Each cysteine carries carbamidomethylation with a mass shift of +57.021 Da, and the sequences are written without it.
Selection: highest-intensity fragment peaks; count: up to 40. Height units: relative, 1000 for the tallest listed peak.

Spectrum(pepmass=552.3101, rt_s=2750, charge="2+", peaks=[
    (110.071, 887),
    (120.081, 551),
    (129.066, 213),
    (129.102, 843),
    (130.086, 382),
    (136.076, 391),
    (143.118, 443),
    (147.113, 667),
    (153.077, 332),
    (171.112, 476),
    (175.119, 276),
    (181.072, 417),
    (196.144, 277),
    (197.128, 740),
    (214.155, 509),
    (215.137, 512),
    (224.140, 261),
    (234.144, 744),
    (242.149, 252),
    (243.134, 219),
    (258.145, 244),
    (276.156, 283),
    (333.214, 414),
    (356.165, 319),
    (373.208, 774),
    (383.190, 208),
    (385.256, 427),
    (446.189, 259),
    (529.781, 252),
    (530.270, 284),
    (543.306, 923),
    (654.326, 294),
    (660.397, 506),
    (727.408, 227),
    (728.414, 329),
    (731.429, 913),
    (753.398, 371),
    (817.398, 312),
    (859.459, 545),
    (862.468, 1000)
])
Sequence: QLMADLVVSK [0.99]
Formula: C48H86N12O15S | Theoretical neutral mass: 1102.6056 Da | Mass error: +0.0 ppm | Backbone bonds with an ion: 6 of 9 | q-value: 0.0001 | Order taken from the database: Q1-L2, D5-V7
Identified fragments: 147.11 -> y1 | 234.14 -> y2 | 333.21 -> y3 | 660.40 -> y6 | 731.43 -> y7 | 862.47 -> y8 | 242.15 -> b2 | 129.10 -> y1-H2O | 130.09 -> y1-NH3 | 224.14 -> b2-H2O | 356.17 -> b3-NH3 | 654.33 -> b6-H2O | 753.40 -> b7-H2O | 214.16 -> a2 | 543.31 -> prec-H2O²⁺

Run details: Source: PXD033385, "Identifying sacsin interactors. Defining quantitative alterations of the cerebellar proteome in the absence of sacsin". Species in the dataset: Homo sapiens and Mus musculus. Sample conditions: strain: C57BL/6; material: cerebellum; genotype: wild type; extract: whole tissue lysate (8 M urea); method: Orbitrap Exploris 480. Proteolysis was carried out with trypsin. Method used for fragmentation: HCD.